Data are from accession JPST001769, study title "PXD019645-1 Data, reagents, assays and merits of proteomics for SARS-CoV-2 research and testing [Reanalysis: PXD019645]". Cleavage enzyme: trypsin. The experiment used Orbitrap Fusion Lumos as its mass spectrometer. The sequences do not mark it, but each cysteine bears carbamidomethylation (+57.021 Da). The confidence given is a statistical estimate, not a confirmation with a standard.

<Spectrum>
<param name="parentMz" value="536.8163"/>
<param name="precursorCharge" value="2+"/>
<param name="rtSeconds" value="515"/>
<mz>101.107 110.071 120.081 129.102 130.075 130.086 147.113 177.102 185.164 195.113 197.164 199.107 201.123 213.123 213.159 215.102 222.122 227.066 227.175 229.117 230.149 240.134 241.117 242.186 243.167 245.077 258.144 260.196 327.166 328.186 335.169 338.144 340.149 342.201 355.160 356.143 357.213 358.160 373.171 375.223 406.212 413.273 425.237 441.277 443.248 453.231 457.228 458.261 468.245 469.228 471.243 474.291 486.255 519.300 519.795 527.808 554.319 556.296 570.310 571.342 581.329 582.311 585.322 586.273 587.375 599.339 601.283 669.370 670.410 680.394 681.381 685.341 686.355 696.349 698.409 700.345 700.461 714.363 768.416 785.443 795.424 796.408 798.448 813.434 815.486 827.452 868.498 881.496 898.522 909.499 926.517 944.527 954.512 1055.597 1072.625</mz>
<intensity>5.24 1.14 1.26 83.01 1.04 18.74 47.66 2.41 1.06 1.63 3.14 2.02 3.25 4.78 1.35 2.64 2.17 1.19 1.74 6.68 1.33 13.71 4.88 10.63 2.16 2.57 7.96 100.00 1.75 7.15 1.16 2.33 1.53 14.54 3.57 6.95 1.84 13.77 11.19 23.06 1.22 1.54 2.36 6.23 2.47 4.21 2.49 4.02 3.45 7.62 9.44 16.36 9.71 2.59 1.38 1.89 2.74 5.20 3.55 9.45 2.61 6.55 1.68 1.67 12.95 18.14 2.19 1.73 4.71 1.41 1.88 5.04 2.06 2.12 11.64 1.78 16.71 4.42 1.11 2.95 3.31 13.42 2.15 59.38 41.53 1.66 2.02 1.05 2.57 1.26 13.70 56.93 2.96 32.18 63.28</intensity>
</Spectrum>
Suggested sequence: KEDLLVDLK, probability 99%
PTMs: none
Calculated monoisotopic mass: 1071.6176 Da
Bond coverage: 8 of 8
Measured neutral mass: 1071.618 Da
Residues the ladder does not order: none
Peak identities:
ion	m/z
y1+ +K	147.113
y2+ +L	260.196
y3+ +D	375.223
y4+ +V	474.291
y5+ +L	587.375
y6+ +L	700.461
y7+ +D	815.486
y8+ +E	944.527
b2+ +KE	258.144
b3+ +D	373.171
b4+ +L	486.255
b5+ +L	599.339
b6+ +V	698.409
b7+ +D	813.434
b8+ +L	926.517
y1-H2O+	129.102
y1-NH3+	130.086
y2-H2O+	242.186
y2-NH3+	243.167
y3-H2O+	357.213
b2-H2O+	240.134
b2-NH3+	241.117
b3-H2O+	355.160
b3-NH3+	356.143
b4-H2O+	468.245
b4-NH3+	469.228
b5-H2O+	581.329
b5-NH3+	582.311
b6-H2O+	680.394
b6-NH3+	681.381
b7-H2O+	795.424
b7-NH3+	796.408
b8-NH3+	909.499
a1+	101.107
a2+	230.149
a4+	458.261
a5+	571.342
a6+	670.410
a7+	785.443
a8+	898.522
p-H2O++	527.808
p+	1072.625
internal-LV-CO	185.164
internal-DL-CO	201.123
internal-LV	213.159
internal-VD	215.102
internal-ED-H2O	227.066
internal-LL	227.175
internal-DL	229.117
internal-ED	245.077
internal-LVD	328.186
internal-EDL-H2O	340.149
internal-DLL	342.201
internal-EDL	358.160
internal-EDLL	471.243